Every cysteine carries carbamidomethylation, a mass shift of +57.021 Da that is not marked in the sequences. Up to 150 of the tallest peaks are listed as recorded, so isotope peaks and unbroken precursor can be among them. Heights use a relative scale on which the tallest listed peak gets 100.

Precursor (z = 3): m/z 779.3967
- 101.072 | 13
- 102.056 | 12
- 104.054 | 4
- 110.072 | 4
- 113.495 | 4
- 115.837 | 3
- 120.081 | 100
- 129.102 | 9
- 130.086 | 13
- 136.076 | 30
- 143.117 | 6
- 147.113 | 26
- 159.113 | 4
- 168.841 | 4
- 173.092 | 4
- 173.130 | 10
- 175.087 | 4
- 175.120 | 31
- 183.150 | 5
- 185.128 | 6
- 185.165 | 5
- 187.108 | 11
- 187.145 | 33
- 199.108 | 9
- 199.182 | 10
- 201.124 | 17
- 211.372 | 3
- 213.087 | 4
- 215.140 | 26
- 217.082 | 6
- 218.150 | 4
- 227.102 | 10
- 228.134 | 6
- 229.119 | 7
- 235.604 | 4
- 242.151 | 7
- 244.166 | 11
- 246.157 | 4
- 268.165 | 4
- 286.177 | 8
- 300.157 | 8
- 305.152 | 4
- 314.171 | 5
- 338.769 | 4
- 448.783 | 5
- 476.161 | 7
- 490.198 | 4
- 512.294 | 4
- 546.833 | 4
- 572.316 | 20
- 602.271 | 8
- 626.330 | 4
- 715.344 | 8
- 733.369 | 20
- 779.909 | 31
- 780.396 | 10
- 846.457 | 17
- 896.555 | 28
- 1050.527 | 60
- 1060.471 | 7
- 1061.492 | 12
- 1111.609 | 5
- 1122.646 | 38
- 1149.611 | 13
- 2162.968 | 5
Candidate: TIVEAVSSDADVVGFIQNCLAK (90%)
PTMs: only the fixed ones
Theoretical neutral mass: 2335.1730 Da
Precursor mass error: -2.0 ppm
Share of listed intensity explained: 43%
Cleavages seen: 6 of 21
Source protein: MEX67-like NTF2-like domain-containing protein (Tb11.22.0007, Q386S5)
Residues: 485-506
Taxon: Trypanosoma brucei
Measured neutral mass: 2335.168 Da
Order not shown by the fragments: T1-I2, V3-V12, V13-F15, Q17-L20
Marked peaks: immonium Q = 101.072, immonium E = 102.056, immonium F = 120.081, y1-H2O = 129.102, y1-NH3 = 130.086, y1 = 147.113, int(VS-CO) = 159.113, int(LA) = 185.128, int(VS) = 187.108, a2 = 187.145, y2-NH3 = 201.124, b2 = 215.140, y2 = 218.150, int(VE) = 229.119, int(IQ) = 242.151, int(VEA) = 300.157, int(DVV) = 314.171, y6 = 733.369, y7 = 846.457, y10 = 1149.611

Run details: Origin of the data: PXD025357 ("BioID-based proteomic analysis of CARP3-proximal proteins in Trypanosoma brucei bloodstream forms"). Sample organism: Trypanosoma brucei. Sample details: material: cells; time: bloodstream form. Digestion: trypsin. Note that the instrument was Q Exactive. The software merged each recognised isotope cluster into one peak at charge 1.